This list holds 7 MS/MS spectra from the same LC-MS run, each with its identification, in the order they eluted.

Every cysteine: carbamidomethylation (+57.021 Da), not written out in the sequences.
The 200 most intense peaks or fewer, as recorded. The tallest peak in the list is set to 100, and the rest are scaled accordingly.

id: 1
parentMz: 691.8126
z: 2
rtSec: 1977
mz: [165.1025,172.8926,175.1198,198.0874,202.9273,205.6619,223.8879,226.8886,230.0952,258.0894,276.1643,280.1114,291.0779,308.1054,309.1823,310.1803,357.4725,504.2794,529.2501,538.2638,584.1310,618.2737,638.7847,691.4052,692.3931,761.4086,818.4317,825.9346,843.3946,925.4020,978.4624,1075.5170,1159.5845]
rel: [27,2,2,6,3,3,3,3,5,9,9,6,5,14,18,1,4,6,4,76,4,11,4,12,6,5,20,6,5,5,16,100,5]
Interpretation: FCPCGGSIVETR
Reliability: confident, 99%
Elemental formula: C57H91N17O19S2
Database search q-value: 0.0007
Precursor neutral mass: 1381.611 Da
What each peak is: 175.1198 is y1, 230.0952 is int. CP-CO, 258.0894 is int. CP, 276.1643 is y2, 280.1114 is a2, 308.1054 is b2, 504.2794 is y4, 529.2501 is y10-H2O^2, 538.2638 is y10^2, 618.2737 is y11^2, 761.4086 is y7, 818.4317 is y8, 978.4624 is y9, 1075.5170 is y10

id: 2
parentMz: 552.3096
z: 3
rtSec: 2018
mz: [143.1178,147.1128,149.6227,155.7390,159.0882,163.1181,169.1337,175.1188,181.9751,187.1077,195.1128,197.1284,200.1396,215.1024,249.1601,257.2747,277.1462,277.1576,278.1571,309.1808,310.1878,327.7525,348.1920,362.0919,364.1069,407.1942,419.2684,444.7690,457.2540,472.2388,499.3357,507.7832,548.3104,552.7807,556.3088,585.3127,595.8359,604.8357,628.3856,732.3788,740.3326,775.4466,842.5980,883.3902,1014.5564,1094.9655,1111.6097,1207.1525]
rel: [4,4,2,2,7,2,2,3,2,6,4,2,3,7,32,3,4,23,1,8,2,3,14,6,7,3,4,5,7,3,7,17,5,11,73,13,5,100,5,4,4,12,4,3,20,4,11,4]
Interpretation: YLAVPPPDTVQQAKK
Reliability: fairly confident, 90%
Elemental formula: C76H123N19O22
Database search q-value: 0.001
Precursor neutral mass: 1653.907 Da
What each peak is: 147.1128 is y1, 169.1337 is int. VP-CO, 195.1128 is int. PP, 197.1284 is int. VP, 200.1396 is int. AK, 249.1601 is a2, 277.1576 is b2, 348.1920 is b3, 407.1942 is int. PPPD, 507.7832 is y9^2, 556.3088 is y10^2, 595.8359 is y11-H2O^2, 604.8357 is y11^2, 1014.5564 is y9, 1111.6097 is y10

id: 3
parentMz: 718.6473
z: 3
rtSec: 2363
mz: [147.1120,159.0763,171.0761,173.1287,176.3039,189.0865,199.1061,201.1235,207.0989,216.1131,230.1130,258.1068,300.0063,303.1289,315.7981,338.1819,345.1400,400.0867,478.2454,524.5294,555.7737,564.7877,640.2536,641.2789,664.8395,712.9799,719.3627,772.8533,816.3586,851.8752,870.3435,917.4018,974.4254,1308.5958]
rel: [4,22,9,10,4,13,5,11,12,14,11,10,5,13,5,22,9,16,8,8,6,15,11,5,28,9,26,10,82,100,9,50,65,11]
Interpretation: SAADLDKDLESYHADAMNTS
Reliability: fairly confident, 90%
Elemental formula: C88H136N24O37S
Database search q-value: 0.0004
Precursor neutral mass: 2152.920 Da
What each peak is: 159.0763 is b2, 189.0865 is y2-H2O, 207.0989 is y2, 230.1130 is b3, 258.1068 is int. AAD, 303.1289 is y3-H2O, 345.1400 is b4, 712.9799 is p-NH3^3, 851.8752 is b16^2, 917.4018 is b17^2, 974.4254 is b18^2, 1308.5958 is b12

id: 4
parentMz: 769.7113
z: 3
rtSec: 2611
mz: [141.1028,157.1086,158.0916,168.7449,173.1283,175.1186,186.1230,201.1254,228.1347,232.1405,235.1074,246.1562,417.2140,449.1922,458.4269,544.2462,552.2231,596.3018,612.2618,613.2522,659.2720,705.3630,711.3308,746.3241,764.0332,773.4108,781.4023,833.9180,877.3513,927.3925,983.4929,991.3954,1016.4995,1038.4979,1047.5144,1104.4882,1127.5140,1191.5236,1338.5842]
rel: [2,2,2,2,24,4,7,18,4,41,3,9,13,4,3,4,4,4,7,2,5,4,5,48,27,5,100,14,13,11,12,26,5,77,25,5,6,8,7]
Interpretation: RNQMTDLRFENELAEIDGR
Reliability: fairly confident, 90%
Elemental formula: C95H155N31O34S
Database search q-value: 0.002
Precursor neutral mass: 2306.112 Da
What each peak is: 157.1086 is y1-H2O, 158.0916 is y1-NH3, 175.1186 is y1, 232.1405 is y2, 746.3241 is b6, 764.0332 is p-NH3^3, 773.4108 is y7, 781.4023 is y13^2, 1016.4995 is y9, 1038.4979 is b17^2

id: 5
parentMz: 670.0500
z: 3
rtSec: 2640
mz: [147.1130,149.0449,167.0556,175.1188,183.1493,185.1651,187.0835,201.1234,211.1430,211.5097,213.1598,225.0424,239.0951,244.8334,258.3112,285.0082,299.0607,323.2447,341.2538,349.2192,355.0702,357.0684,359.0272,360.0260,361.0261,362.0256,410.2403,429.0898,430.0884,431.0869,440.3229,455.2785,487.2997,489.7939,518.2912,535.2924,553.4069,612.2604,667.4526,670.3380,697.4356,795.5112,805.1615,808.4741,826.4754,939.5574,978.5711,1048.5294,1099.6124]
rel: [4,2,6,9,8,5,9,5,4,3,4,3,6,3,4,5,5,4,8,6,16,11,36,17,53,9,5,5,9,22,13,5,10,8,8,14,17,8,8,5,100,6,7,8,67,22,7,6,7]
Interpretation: KLVVINQNCIEPLQALR
Reliability: confident, 99%
Elemental formula: C88H154N26O25S
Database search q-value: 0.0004
Precursor neutral mass: 2007.128 Da
What each peak is: 175.1188 is y1, 183.1493 is int. PL-CO, 185.1651 is int. LV-CO, 211.1430 is int. PL, 213.1598 is int. LV, 323.2447 is b3-H2O, 341.2538 is b3, 349.2192 is y6^2, 410.2403 is int. PLQA, 440.3229 is b4, 455.2785 is b8^2, 487.2997 is y4, 535.2924 is b9^2, 553.4069 is b5, 667.4526 is b6, 697.4356 is y6, 795.5112 is b7, 808.4741 is y7-H2O, 826.4754 is y7, 939.5574 is y8

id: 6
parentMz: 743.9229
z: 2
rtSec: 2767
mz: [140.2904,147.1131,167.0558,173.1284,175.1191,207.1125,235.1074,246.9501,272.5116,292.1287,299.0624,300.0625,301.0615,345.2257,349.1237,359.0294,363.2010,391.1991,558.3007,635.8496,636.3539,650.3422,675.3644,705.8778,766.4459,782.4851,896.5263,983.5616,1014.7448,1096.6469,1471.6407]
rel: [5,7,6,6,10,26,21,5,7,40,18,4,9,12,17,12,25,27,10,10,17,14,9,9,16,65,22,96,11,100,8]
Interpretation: SFGVISNPNLLGIR
Reliability: confident, 99%
Elemental formula: C67H111N19O19
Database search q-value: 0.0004
Precursor neutral mass: 1485.831 Da
What each peak is: 175.1191 is y1, 207.1125 is a2, 235.1074 is b2, 292.1287 is b3, 345.2257 is y3, 363.2010 is a4, 391.1991 is b4, 782.4851 is y7, 896.5263 is y8, 983.5616 is y9, 1096.6469 is y10

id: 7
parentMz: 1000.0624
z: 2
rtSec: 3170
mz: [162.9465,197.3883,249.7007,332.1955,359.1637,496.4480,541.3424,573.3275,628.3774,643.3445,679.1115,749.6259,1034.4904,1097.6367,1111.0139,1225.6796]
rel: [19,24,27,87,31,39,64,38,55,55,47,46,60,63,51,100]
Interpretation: ALFISELGALADGISPGVIR
Reliability: fairly confident, 90%
Elemental formula: C91H151N23O27
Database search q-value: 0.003
Precursor neutral mass: 1998.110 Da
What each peak is: 332.1955 is b3, 541.3424 is y5, 628.3774 is y6, 643.3445 is b6-H2O, 1097.6367 is y11, 1225.6796 is y13

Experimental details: The biological source of the sample is Arabidopsis thaliana. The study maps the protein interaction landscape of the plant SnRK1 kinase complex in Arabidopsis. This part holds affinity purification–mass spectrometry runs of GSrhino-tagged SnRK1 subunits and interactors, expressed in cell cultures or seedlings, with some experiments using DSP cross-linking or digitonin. The enzyme used for digestion was trypsin.